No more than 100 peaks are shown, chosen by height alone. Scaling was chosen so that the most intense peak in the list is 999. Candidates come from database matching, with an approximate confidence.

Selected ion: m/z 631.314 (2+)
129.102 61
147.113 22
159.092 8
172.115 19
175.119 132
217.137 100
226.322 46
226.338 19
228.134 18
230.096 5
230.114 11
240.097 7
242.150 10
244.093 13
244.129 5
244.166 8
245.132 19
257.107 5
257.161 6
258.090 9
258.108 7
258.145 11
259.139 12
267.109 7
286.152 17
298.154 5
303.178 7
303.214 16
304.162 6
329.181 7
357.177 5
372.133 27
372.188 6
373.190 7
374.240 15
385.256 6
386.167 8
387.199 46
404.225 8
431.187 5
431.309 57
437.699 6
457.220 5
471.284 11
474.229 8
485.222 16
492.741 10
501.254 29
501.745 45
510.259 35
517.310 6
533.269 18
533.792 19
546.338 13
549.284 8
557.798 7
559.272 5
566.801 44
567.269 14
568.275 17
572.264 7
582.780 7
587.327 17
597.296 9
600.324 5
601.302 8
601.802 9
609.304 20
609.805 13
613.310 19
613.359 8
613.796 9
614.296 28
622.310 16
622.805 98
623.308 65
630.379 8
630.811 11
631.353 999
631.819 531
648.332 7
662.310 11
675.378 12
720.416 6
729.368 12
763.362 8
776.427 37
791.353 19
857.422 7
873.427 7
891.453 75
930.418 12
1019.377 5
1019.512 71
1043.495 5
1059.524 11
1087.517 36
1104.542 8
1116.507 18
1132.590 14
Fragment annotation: 175.119: y1; 304.162: y2; 533.269: y4; 662.310: y5; 791.353: y6; 474.229: y7²⁺; 567.269: y8²⁺; 471.284: b3; 600.324: b4; 729.368: b5; 857.422: b6; 1087.517: b8; 286.152: y2-H2O; 387.199: y3-H2O; 1116.507: y8-NH3; 298.154: b2-NH3; 1059.524: a8; 622.310: parent-H2O²⁺; 622.805: parent-NH3²⁺; 159.092: immonium W; 623.308: parent-NH3²⁺ 13C
Best candidate: KWREEQTER
Confidence in the match: 0.90
Elemental formula: C53H84N18O18; Share of listed intensity explained: 17%; Cleavages seen: 8 of 8; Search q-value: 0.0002; Protein match: Clathrin light chain A (Clta, P08081); Position in protein: 112-120; Protein's organism: Rattus norvegicus; Stretches of unproven order: none

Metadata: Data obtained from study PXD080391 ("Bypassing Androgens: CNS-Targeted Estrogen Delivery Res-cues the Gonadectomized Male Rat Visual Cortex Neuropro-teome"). Taxon: Rattus norvegicus. Recorded for this sample: strain: Brown Norway; material: visual cortex. Cleaved with trypsin. The mass spectrometer used for acquisition was Orbitrap Exploris 480.